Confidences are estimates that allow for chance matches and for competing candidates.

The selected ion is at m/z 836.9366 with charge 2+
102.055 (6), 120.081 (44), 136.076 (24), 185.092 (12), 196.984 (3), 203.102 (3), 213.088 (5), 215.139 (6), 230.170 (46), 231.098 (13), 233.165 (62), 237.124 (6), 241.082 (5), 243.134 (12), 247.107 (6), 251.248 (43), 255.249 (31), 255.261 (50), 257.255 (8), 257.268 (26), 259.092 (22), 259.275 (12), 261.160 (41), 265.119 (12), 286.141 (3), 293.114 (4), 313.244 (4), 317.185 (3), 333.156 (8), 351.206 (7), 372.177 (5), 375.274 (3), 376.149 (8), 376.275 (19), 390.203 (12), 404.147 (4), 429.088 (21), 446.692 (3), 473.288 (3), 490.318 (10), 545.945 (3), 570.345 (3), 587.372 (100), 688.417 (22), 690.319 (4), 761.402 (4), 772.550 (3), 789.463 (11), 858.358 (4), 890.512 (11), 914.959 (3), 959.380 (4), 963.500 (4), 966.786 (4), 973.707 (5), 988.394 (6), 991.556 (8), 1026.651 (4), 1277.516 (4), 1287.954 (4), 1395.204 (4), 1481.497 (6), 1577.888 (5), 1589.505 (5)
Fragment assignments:
y(1) 376.275
y(2) 490.318
y(3) 587.372
y(4) 688.417
y(5) 789.463
y(6) 890.512
y(7) 991.556
b(2) 261.160
b(3) 390.203
y(2)-NH3 473.288
y(3)-NH3 570.345
a(2) 233.165
internal-TT-H2O 185.092
internal-TT 203.102
internal-LE-CO 215.139
internal-EE-CO 231.098
internal-YT-CO 237.124
internal-EE-H2O 241.082
internal-LE 243.134
internal-YT-H2O 247.107
internal-EE 259.092
internal-YT 265.119
internal-EY 293.114
internal-LEE 372.177
imm(E) 102.055
imm(F) 120.081
imm(Y) 136.076
cleaved tag 230.170
Possible sequences: {"FLEEYTTTTPNK[TMT6plex]": "99%"}
Calculated monoisotopic mass: 1671.8559 Da
Mass error: +1.7 ppm
Cleavages seen: 9 of 11
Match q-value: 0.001
Protein match: Dolichyl-diphosphooligosaccharide--protein glycosyltransferase subunit DAD1 (A0A3Q2CPQ4)
Organism: Cyprinodon variegatus
Residues whose order the peaks leave open: F1-L2, E4-Y5

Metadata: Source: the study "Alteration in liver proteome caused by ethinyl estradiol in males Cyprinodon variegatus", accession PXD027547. Biological source: Cyprinodon variegatus. Conditions of this sample: run type: fraction series; material: liver; sex: male; TMT mix: 5 ethinyl estradiol 100 ng/L pools and 5 solvent control (DMSO) pools; time: 7 days exposure. The proteins were cleaved with trypsin. The instrument used was LTQ Orbitrap Elite.